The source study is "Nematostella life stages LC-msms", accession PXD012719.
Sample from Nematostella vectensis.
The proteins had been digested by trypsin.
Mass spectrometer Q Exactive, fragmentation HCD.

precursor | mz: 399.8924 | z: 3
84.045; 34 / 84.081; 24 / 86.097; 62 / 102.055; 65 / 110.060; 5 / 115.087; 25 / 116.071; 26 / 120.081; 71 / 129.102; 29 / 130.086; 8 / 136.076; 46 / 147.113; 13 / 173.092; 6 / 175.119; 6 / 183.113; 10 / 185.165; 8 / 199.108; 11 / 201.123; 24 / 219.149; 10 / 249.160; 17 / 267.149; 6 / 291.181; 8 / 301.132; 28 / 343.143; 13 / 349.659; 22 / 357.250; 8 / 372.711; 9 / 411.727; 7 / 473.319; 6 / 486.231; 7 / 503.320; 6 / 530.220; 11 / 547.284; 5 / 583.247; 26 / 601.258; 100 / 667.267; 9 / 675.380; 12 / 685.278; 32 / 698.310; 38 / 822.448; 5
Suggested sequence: YLVFSDIGRK [90%]
Molecular formula: C56H88N14O15; Explained intensity: 35%; Bonds covered: 4 of 9; Organism: Nematostella vectensis; Order taken from the database: Y1-V3, S5-D6, I7-R9
Explained peaks:
* 84.08 = imm K-NH3
* 86.10 = imm L/I
* 120.08 = imm F
* 129.10 = y1-H2O
* 130.09 = y1-NH3
* 136.08 = imm Y
* 147.11 = y1
* 249.16 = a2
* 411.73 = y7²⁺
* 473.32 = y4
* 675.38 = y6
* 822.45 = y7